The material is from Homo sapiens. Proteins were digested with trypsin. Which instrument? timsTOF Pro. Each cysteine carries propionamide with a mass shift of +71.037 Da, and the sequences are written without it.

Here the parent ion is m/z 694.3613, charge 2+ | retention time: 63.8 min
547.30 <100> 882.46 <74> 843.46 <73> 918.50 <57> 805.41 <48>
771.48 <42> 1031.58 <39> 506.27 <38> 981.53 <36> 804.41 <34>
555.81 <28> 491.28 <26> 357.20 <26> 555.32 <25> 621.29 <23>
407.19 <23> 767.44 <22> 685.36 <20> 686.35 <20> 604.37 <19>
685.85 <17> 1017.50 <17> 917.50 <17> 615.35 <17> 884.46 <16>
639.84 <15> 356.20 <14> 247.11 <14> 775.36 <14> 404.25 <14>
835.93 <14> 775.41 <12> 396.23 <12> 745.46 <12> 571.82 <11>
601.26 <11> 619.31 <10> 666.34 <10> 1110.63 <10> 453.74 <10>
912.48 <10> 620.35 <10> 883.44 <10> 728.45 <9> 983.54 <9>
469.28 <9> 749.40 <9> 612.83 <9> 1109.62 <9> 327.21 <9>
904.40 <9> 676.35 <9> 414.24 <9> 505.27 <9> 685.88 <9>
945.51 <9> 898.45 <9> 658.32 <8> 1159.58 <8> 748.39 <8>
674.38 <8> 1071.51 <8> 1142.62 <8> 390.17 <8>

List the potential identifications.
YDKVDYLSSLGK (prob. 99%)

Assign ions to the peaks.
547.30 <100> [?] 882.46 <74> [y8] 843.46 <73> [?] 918.50 <57> [?] 805.41 <48> [?]
771.48 <42> [?] 1031.58 <39> [?] 506.27 <38> [b4] 981.53 <36> [y9] 804.41 <34> [?]
555.81 <28> [y10++ isotope] 491.28 <26> [y5] 357.20 <26> [?] 555.32 <25> [y10++] 621.29 <23> [b5]
407.19 <23> [b3] 767.44 <22> [y7] 685.36 <20> [parent-H2O++] 686.35 <20> [parent-NH3++ isotope] 604.37 <19> [y6]
685.85 <17> [parent-NH3++] 1017.50 <17> [?] 917.50 <17> [?] 615.35 <17> [?] 884.46 <16> [?]
639.84 <15> [?] 356.20 <14> [?] 247.11 <14> [?] 775.36 <14> [?] 404.25 <14> [y4]
835.93 <14> [?] 775.41 <12> [?] 396.23 <12> [?] 745.46 <12> [?] 571.82 <11> [?]
601.26 <11> [?] 619.31 <10> [?] 666.34 <10> [?] 1110.63 <10> [y10 isotope] 453.74 <10> [?]
912.48 <10> [?] 620.35 <10> [?] 883.44 <10> [?] 728.45 <9> [?] 983.54 <9> [?]
469.28 <9> [?] 749.40 <9> [?] 612.83 <9> [y11++] 1109.62 <9> [y10] 327.21 <9> [?]
904.40 <9> [?] 676.35 <9> [?] 414.24 <9> [?] 505.27 <9> [?] 685.88 <9> [?]
945.51 <9> [?] 898.45 <9> [?] 658.32 <8> [?] 1159.58 <8> [?] 748.39 <8> [?]
674.38 <8> [?] 1071.51 <8> [b9] 1142.62 <8> [?] 390.17 <8> [b3-NH3]

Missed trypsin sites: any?
No cut occurred after K3, so the count is 1.

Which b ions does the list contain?
b3, b4, b5 and b9.